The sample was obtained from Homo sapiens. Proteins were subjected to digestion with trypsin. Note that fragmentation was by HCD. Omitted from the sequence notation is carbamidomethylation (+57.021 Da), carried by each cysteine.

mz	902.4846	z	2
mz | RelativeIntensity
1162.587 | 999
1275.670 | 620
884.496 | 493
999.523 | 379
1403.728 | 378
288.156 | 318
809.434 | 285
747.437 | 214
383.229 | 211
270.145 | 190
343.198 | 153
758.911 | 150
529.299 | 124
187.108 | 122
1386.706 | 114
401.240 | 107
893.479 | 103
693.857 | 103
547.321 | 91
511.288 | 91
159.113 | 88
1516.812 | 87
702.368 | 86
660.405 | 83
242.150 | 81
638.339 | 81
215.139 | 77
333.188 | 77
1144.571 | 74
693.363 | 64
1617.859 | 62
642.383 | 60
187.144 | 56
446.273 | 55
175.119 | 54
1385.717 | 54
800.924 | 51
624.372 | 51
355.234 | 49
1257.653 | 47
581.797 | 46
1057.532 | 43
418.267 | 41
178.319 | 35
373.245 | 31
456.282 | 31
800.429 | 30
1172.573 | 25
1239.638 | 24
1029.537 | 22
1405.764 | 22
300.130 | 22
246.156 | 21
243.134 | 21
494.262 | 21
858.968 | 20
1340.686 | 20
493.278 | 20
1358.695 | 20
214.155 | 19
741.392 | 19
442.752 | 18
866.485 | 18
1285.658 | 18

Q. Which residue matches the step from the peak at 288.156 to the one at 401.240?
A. The two peaks differ by 113.084; this matches leucine or isoleucine (L/I), residue mass 113.084.

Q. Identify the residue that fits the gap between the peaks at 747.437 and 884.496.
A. It works out to 137.059, which fits histidine (H) (residue mass 137.059).

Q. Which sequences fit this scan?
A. SVTLQIYN(+0.98)HSLTLSAR, 99%

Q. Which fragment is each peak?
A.
175.119 → y1
246.156 → y2
333.188 → y3
446.273 → y4
547.321 → y5
660.405 → y6
747.437 → y7
884.496 → y8
442.752 → y8++
999.523 → y9
1162.587 → y10
581.797 → y10++
1275.670 → y11
638.339 → y11++
1403.728 → y12
702.368 → y12++
1516.812 → y13
758.911 → y13++
1617.859 → y14
809.434 → y14++
858.968 → y15++
187.108 → b2
288.156 → b3
401.240 → b4
529.299 → b5
642.383 → b6
1057.532 → b9
1144.571 → b10
1257.653 → b11
1358.695 → b12
866.485 → y8-H2O
1385.717 → y12-H2O
1386.706 → y12-NH3
693.363 → y12-H2O++
693.857 → y12-NH3++
800.429 → y14-H2O++
800.924 → y14-NH3++
270.145 → b3-H2O
383.229 → b4-H2O
511.288 → b5-H2O
624.372 → b6-H2O
1239.638 → b11-H2O
1340.686 → b12-H2O
159.113 → a2
373.245 → a4
1029.537 → a9
893.479 → p-H2O++
187.144 → int. TL-CO
214.155 → int. LQ-CO
215.139 → int. TL
242.150 → int. LQ
343.198 → int. TLQ
355.234 → int. LQI
456.282 → int. TLQI

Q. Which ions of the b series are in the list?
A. b2, b3, b4, b5, b6, b9, b10, b11 and b12.